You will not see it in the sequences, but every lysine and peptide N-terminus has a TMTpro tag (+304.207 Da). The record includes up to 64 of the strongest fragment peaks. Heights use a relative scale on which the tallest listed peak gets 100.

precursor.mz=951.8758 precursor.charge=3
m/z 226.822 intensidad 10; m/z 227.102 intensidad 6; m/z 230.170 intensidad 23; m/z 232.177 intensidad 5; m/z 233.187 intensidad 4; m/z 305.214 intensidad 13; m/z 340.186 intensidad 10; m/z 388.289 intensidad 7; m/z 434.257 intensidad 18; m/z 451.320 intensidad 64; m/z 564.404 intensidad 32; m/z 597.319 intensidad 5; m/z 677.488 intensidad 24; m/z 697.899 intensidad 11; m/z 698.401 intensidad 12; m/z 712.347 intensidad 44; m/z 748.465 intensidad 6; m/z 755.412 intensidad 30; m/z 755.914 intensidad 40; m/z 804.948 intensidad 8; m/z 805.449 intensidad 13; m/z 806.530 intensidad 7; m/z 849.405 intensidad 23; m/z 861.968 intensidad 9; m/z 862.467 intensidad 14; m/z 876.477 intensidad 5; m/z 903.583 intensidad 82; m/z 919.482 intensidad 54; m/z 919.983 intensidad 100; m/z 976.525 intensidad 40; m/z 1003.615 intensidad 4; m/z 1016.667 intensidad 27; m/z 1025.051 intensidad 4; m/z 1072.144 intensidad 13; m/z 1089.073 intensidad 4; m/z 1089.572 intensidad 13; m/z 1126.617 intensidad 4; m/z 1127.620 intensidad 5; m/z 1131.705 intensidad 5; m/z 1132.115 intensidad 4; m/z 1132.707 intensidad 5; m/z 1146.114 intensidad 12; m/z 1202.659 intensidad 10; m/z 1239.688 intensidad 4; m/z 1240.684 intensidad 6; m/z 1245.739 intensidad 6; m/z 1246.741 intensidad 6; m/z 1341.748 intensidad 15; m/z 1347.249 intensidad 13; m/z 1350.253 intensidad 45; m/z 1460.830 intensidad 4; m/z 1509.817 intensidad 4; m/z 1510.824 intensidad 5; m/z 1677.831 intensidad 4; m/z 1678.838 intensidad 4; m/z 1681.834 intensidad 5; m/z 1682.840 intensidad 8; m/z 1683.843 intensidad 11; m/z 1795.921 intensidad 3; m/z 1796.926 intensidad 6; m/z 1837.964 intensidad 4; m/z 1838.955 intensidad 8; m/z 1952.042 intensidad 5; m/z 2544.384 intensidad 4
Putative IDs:
#1 EYDHIKDVNDLPELLK, 99%
Elemental formula: C111[13C]21H212N24[15N]6O38
Theoretical neutral mass: 2852.6105 Da
Precursor mass error: -1.7 ppm
Share of listed intensity explained: 68%
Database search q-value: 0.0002
Neutral mass: 2852.606 Da
Order not fixed by the main ion series: I5-K6
Fragment assignments: 227.10: int. PE | 305.21: tag ion | 340.19: int. LPE | 434.26: b1 | 451.32: y1 | 564.40: y2 | 597.32: b2 | 677.49: y3 | 697.90: b6^2 | 698.40: b6^2 isotope | 712.35: b3 | 755.41: b7^2 | 755.91: b7^2 isotope | 804.95: b8^2 | 805.45: b8^2 isotope | 806.53: y4 | 849.41: b4 | 861.97: b9^2 | 862.47: b9^2 isotope | 903.58: y5 | 919.48: b10^2 | 919.98: b10^2 isotope | 1016.67: y6 | 1089.07: b13^2 | 1245.74: y8 | 1246.74: y8 isotope | 1509.82: b7 | 1510.82: b7 isotope | 1837.96: b10 | 1838.96: b10 isotope

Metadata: Protease for the digest: trypsin. Spectrometer: Orbitrap Fusion Lumos.